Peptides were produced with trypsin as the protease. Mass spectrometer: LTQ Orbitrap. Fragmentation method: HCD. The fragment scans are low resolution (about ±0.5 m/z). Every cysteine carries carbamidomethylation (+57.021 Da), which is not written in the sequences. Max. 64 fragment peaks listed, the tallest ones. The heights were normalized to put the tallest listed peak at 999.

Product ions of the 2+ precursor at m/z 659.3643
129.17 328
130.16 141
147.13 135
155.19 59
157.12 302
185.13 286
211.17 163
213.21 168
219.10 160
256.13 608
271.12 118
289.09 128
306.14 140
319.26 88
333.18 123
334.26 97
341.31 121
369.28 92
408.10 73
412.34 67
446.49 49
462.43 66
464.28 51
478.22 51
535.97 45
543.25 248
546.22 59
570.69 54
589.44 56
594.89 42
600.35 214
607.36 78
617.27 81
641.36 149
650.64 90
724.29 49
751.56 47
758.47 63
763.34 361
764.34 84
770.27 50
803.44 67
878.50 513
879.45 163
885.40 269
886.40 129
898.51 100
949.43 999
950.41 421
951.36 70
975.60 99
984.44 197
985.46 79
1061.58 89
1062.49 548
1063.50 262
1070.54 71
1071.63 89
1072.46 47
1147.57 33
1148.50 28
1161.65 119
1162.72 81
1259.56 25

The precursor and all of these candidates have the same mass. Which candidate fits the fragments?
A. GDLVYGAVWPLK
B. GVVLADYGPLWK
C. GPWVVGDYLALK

Selected: B, GVVLADYGPLWK. How many b and y ions match? 3 for A, 14 for B and 5 for C.

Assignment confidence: 0.99
Ions assigned: 129.17 -> a2; 147.13 -> y1; 157.12 -> b2; 256.13 -> b3; 333.18 -> y2; 341.31 -> a4; 369.28 -> b4; 412.34 -> a5; 543.25 -> y4; 600.35 -> y5; 650.64 -> parent-H2O^2+; 763.34 -> y6; 764.34 -> y6 isotope; 878.50 -> y7; 879.45 -> y7 isotope; 949.43 -> y8; 950.41 -> y8 isotope; 1062.49 -> y9; 1063.50 -> y9 isotope; 1161.65 -> y10; 1162.72 -> y10 isotope